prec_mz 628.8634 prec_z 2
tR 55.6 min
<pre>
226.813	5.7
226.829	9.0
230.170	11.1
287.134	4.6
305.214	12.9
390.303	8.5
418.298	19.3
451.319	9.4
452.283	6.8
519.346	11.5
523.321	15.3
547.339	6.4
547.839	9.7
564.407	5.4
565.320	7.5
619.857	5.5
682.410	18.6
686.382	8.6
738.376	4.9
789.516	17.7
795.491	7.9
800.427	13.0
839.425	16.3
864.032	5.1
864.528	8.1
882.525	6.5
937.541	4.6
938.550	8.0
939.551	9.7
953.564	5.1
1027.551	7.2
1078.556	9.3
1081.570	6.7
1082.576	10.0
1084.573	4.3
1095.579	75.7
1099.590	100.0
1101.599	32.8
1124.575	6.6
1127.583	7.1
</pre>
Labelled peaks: {"y6": 738.38, "y7 +T": 839.43, "b1 +(+304.21)-I": 418.30, "b2 +T": 519.35, "b3 +Y": 682.41, "b4 +I": 795.49, "b5 +S": 882.53, "b6 +A": 953.56, "y2-NH3": 287.13, "a1": 390.30, "prec-H2O 2+": 619.86, "whole tag": 305.21}
Proposed peptides:
1. (+304.21)-ITYISAER: 0.99
Calculated mass: 1255.7097 Da
Precursor mass error: +2.0 ppm
Bond coverage: 6 of 7
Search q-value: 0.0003
From protein: Chromosomal replication initiator protein DnaA (dnaA, Q6MRS1)
Protein's organism: Bdellovibrio bacteriovorus
Stretches of unproven order: E7-R8

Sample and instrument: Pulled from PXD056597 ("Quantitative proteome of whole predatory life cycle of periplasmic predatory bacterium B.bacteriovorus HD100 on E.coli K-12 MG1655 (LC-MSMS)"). Derived from Bdellovibrio bacteriovorus HD100. Experimental condition: strain: HD100 and K-12 MG1655; material: cell pellet; genotype: wild type; medium: Ca/HEPES buffer. The protease used was trypsin. Note that the instrument was Orbitrap Fusion Lumos.